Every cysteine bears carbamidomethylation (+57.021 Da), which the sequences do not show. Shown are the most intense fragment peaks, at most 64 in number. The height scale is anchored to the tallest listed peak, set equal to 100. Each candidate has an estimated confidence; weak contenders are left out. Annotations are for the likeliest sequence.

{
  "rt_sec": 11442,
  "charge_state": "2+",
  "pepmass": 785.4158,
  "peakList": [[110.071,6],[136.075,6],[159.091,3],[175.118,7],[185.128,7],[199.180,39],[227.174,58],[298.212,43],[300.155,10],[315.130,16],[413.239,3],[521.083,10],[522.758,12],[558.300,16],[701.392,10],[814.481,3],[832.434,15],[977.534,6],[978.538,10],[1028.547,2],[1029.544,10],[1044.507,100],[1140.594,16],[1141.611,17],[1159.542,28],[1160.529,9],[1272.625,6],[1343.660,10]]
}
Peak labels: 175.118 is y1 +R | 832.434 is y7 | 1044.507 is y9 +PD | 522.758 is y9^2 | 1159.542 is y10 +D | 1272.625 is y11 +L | 1343.660 is y12 +A | 227.174 is b2 +LL | 298.212 is b3 +A | 199.180 is a2 | 185.128 is int. LA | 300.155 is int. ALD | 413.239 is int. LALD | 159.091 is Imm-W
Peptide call: LLALDPDTGAEIWR
How sure: 90%
Mods: none; Molecular formula: C71H112N18O22; Precursor error: -1.8 ppm; Explained intensity: 71%; Backbone bonds with an ion: 6 of 13; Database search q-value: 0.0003; Protein match: Quinoprotein glucose dehydrogenase (gcd, Q88MX4)

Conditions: The biological source of the sample is Pseudomonas putida KT2440. Conditions of this sample: strain: PaW85 (KT2440 isogenic); material: whole cells; genotype: wild type; medium: M9 glucose + casamino acids; time: mid-log phase. Protease: trypsin. The peptides were measured on LTQ Orbitrap XL.